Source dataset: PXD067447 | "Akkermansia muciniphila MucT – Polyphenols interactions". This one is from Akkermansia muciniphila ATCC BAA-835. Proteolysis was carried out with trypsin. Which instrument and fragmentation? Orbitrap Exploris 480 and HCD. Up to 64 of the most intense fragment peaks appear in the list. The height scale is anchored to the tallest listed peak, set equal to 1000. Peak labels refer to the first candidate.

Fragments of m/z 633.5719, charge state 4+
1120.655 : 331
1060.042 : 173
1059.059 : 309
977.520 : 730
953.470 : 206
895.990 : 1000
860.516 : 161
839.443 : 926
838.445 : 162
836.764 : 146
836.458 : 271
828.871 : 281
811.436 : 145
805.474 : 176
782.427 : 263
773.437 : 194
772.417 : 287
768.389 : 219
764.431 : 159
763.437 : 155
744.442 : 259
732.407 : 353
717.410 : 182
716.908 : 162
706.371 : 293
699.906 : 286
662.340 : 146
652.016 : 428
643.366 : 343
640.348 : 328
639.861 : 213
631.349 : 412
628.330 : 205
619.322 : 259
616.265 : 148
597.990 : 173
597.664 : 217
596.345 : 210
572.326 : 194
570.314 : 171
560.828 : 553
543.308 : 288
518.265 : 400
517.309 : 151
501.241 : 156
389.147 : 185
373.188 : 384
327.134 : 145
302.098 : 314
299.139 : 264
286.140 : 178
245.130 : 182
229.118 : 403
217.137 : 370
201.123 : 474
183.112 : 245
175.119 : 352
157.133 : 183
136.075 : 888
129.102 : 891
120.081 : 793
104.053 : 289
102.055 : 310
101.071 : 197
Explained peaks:
ion	m/z
Imm-E	102.055
Imm-M	104.053
Imm-F	120.081
Imm-Y	136.075
y1	175.119
a2	201.123
b2	229.118
b3	286.140
int. YY-28	299.139
int. DGE	302.098
int. YY	327.134
y5	517.309
y16(3+)	597.664
y6	631.349
y12(2+)	643.366
y17(3+)	652.016
y18(3+)	706.371
y13(2+)	716.908
y13(2+) iso1	717.410
y7	744.442
y20(3+)	768.389
y14(2+)	782.427
y15(2+)	839.443
y16(2+)	895.990
y17(2+)	977.520
y18(2+)	1059.059
Leading candidate: LDGEYYLNMFRAEGKINTAAVR
Est. probability: 99%
Molecular formula: C112H175N31O34S | Calculated mass: 2530.2638 Da | Share of listed intensity explained: 52% | Backbone bonds with an ion: 13 of 21 | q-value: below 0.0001 | Species: Akkermansia muciniphila | Residues whose order the peaks leave open: L1-D2, R11-K15, T18-V21